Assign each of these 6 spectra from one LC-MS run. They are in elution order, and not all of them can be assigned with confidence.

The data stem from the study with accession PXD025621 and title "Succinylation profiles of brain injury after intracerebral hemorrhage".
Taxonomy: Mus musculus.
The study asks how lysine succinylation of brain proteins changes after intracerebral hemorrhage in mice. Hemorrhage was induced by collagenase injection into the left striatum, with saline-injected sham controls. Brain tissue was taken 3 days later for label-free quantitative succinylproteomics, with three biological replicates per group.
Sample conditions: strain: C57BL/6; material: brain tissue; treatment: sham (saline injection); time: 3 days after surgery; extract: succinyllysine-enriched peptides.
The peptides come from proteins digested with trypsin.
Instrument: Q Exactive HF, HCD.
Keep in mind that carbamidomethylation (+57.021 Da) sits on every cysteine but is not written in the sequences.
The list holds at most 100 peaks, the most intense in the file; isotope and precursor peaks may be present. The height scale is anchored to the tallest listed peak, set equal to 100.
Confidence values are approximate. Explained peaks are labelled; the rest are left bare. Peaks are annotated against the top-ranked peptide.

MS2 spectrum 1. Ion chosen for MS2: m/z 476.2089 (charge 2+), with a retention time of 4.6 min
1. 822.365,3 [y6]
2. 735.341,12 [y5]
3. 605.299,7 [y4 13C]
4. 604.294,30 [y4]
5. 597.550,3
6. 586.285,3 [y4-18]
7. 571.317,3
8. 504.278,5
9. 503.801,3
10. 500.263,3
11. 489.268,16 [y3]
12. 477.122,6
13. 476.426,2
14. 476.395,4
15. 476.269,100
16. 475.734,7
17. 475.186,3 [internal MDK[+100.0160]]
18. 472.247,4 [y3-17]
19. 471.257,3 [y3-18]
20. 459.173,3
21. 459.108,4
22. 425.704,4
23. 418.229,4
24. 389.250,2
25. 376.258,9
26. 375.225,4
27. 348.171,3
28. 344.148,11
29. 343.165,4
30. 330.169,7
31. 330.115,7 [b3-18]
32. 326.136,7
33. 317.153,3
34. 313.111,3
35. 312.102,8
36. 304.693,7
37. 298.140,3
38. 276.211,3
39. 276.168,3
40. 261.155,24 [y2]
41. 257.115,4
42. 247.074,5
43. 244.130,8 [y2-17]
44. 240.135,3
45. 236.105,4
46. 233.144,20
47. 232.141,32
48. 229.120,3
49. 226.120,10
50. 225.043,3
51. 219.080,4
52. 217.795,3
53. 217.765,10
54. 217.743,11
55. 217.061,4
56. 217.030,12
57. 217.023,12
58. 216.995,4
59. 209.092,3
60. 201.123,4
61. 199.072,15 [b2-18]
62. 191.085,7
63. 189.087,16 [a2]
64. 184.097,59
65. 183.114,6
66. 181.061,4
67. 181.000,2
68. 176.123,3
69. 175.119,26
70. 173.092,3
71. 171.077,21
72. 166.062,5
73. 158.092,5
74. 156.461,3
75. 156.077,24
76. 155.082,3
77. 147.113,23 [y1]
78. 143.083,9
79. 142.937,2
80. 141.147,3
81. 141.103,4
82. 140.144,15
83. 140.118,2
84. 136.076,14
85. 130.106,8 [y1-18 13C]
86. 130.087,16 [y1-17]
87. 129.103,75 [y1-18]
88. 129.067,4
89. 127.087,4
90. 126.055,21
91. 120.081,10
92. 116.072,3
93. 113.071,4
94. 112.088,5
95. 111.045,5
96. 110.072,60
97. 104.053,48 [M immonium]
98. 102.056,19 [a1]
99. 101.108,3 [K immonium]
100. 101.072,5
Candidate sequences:
* ESMDK[+100.0160]NK [98%]
Source protein: Isocitrate dehydrogenase [NAD] subunit alpha, mitochondrial (Idh3a, Q9D6R2)

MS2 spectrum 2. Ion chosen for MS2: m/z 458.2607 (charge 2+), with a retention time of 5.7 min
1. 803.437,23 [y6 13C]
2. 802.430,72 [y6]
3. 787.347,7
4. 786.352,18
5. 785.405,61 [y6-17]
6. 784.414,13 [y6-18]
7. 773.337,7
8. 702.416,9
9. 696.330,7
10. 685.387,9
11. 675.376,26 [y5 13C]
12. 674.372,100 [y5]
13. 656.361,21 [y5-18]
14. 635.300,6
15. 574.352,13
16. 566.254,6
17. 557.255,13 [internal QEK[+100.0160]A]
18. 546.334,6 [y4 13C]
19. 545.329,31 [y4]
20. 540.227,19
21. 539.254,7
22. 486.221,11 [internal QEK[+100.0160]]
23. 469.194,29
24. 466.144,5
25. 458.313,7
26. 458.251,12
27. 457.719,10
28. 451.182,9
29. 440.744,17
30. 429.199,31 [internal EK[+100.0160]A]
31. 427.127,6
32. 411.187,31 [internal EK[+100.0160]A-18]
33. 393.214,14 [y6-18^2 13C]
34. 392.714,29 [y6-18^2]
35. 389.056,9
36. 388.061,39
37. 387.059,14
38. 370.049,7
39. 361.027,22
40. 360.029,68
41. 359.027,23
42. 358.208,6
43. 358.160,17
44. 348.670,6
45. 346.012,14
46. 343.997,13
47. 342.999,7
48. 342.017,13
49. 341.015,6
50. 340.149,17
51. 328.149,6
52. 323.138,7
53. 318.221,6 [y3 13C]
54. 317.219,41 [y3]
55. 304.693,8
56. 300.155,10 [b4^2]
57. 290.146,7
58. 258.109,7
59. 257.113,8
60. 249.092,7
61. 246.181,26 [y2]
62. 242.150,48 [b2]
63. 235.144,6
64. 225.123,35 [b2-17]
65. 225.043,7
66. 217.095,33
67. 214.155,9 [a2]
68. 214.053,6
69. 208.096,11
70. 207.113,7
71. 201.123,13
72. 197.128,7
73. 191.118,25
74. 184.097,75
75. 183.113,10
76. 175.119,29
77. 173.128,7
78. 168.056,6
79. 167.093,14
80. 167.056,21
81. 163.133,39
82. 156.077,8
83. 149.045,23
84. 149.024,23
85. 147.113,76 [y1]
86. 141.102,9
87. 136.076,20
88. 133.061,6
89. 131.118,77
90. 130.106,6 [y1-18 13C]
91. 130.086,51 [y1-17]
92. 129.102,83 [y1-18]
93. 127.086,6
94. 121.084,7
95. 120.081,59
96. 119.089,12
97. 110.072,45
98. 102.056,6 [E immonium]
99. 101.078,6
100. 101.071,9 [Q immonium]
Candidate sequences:
* IQEK[+100.0160]AVK [98%]
Source protein: aldose reductase (Akr1b10, Q8BIV6)

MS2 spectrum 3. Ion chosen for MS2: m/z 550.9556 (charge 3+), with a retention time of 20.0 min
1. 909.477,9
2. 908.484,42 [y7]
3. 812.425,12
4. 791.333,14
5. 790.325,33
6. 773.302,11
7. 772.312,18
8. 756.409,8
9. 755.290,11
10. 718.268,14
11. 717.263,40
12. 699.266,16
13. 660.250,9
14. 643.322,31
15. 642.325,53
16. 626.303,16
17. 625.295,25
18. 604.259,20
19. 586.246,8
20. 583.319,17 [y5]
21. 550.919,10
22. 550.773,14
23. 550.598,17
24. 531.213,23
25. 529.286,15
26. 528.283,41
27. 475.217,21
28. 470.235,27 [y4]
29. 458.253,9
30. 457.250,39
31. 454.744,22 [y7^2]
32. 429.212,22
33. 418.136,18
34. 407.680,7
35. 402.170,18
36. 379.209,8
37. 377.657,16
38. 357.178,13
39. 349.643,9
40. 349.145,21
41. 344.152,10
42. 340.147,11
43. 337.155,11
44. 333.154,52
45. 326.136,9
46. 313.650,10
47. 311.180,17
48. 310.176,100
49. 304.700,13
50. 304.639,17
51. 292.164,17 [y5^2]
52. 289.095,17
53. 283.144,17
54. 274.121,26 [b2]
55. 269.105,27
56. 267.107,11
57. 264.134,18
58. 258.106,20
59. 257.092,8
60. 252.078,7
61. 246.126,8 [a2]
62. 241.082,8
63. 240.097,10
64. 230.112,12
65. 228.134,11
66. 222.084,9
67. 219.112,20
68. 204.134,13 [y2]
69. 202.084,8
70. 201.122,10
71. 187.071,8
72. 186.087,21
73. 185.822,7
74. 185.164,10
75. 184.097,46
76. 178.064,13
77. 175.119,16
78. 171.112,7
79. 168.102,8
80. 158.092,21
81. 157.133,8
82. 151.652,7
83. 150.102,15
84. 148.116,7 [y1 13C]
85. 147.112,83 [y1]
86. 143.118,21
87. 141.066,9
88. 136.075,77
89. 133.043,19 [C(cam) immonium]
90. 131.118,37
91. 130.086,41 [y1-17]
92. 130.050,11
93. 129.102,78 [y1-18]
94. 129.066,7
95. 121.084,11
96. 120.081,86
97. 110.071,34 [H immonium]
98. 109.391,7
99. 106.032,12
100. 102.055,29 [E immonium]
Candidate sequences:
* ICQEVLPK[+100.0160]IHEGK [90%]
Source protein: Protein NipSnap homolog 2 (Nipsnap2, O55126)

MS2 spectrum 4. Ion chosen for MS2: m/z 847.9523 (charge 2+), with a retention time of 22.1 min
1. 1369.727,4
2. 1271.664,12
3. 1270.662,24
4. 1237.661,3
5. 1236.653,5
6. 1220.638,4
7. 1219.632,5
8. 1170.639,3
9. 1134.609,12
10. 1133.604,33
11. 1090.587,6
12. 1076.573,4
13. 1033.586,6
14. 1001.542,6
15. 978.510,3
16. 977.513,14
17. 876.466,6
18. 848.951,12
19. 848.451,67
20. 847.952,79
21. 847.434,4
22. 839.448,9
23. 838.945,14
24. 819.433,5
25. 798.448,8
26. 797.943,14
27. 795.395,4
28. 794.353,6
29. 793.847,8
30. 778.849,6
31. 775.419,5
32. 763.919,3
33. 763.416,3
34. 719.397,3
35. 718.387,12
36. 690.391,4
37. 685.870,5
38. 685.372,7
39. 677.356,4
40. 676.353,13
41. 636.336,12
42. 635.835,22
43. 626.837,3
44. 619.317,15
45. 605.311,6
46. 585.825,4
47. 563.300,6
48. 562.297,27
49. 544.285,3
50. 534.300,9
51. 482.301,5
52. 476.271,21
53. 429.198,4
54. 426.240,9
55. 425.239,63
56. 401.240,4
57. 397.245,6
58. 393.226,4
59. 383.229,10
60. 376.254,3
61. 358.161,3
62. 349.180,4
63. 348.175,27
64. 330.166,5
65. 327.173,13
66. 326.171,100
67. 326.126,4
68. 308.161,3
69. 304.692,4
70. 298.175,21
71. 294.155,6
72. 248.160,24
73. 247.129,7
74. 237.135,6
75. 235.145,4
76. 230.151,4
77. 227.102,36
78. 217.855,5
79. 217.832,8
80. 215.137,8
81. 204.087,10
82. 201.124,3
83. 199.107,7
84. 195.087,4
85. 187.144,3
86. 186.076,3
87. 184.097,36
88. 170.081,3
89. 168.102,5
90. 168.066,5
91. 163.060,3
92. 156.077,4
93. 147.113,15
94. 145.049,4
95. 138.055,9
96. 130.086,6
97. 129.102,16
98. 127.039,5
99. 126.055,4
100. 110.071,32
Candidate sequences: no peptide assigned

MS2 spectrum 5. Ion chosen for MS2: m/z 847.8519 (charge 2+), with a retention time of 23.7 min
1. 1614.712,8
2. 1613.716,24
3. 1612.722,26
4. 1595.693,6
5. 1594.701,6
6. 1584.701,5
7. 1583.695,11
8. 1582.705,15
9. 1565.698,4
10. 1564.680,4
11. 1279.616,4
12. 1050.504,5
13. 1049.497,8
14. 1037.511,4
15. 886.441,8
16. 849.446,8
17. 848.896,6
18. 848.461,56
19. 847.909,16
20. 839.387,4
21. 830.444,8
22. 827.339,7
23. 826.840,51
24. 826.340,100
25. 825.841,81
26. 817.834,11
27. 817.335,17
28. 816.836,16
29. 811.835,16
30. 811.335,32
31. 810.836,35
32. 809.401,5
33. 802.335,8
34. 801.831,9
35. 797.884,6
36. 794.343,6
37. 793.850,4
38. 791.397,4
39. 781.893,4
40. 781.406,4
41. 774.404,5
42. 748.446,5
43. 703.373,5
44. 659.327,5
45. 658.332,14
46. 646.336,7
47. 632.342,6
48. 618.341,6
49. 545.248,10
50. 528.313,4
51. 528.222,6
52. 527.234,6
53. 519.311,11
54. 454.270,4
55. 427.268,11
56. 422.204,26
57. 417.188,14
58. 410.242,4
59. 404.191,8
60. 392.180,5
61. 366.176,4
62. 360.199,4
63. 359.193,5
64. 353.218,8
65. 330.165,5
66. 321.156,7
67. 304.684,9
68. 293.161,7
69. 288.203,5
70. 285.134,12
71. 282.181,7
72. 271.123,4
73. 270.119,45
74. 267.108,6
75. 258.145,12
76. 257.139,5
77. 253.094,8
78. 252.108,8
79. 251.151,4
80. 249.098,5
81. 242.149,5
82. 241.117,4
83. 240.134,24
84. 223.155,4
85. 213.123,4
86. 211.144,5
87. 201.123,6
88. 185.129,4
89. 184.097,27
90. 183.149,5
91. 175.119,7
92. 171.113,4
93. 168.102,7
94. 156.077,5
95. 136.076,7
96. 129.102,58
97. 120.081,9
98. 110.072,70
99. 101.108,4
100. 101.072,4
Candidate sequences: no reliable match

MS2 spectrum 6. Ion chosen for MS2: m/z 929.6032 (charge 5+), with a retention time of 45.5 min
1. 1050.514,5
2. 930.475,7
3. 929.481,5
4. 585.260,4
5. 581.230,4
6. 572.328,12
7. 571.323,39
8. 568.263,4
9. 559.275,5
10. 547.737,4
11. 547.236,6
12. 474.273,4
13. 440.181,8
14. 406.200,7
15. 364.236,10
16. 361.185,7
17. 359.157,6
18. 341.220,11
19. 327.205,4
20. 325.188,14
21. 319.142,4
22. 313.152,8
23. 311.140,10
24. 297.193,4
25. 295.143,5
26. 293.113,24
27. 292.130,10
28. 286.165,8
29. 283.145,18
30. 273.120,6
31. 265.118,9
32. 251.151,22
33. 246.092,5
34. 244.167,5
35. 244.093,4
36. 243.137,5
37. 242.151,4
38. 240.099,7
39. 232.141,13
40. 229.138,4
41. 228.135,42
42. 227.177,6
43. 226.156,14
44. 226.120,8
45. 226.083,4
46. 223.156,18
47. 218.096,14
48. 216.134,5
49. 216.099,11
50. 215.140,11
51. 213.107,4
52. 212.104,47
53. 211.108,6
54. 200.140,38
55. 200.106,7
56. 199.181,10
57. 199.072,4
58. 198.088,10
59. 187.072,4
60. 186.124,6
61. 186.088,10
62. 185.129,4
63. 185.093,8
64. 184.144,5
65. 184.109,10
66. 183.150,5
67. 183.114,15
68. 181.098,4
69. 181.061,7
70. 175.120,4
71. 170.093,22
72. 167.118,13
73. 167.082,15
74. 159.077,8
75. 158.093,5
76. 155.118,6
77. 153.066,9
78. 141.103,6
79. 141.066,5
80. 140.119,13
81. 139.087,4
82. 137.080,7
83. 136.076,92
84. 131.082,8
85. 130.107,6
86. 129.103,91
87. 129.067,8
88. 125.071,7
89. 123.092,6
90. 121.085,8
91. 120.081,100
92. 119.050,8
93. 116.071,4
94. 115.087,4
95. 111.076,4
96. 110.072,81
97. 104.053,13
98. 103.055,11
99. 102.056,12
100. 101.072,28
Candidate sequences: not identified